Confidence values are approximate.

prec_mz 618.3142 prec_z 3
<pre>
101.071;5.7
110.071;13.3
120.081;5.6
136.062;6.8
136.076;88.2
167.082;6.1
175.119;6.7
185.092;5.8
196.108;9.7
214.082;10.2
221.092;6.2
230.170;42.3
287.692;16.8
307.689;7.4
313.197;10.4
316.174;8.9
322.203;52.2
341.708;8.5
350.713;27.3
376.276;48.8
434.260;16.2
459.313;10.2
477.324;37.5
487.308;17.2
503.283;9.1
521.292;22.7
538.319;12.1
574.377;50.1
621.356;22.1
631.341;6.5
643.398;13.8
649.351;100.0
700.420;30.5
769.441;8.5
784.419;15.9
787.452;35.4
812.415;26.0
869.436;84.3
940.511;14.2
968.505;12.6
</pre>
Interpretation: [TMT6plex]-GFSQYGVSGS[Phospho]PTK[TMT6plex]
Certainty: 0.99
Mods: a TMT 6/10/11-plex tag on the N-terminus, phosphorylation on S10 and a TMT 6/10/11-plex tag on K13
Calculated monoisotopic mass: 1851.9174 Da
Explained intensity: 86%
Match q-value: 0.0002
Precursor neutral mass: 1851.921 Da
Order taken from the database: G1-F2, S8-S10
Assignments: 101.071: immonium Q, 120.081: immonium F, 136.076: immonium Y, 221.092: internal YG, 230.170: tag ion, 287.692: y3^2, 322.203: y4-H3PO4^2, 350.713: y5-H3PO4^2, 376.276: y1, 434.260: b2, 459.313: y2-H2O, 477.324: y2, 503.283: b3-H2O, 521.292: b3, 574.377: y3, 621.356: a4, 631.341: b4-H2O, 643.398: y4-H3PO4, 649.351: b4, 700.420: y5-H3PO4, 784.419: a5, 787.452: y6-H3PO4, 812.415: b5, 869.436: b6, 940.511: a7, 968.505: b7

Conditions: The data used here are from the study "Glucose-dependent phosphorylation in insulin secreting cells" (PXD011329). Material from Rattus norvegicus was analysed. Experimental condition: strain: INS-1E; material: cell lysate; medium: Krebs-Ringer bicarbonate HEPES buffer; extract: TiO2 phosphopeptide-enriched; multiplexed conditions: high glucose 16.7 mM and low glucose 2.5 mM at 5, 30 and 60 min. Proteins were subjected to digestion with trypsin. The mass spectrometer used for acquisition was LTQ Orbitrap Elite.